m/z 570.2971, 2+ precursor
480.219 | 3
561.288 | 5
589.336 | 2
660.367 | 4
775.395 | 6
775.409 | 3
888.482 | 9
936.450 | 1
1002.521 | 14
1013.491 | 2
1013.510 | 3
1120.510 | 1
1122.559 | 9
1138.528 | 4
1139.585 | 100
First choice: HNLDATAIER
Confidence in the match: 0.99
Chemical formula: C47H78N16O17; Precursor error: +5.8 ppm; Bonds covered: 5 of 9; Precursor neutral mass: 1138.580 Da; Residues the ladder does not order: T6-R10
Assignments:
p 1139.585
y9 1002.521
y8 888.482
y7 775.395
p-H2O 2+ 561.288
y6 660.367
b4 480.219
y5 589.336

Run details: For digestion, trypsin was used. The experiment used timsTOF HT as its mass spectrometer.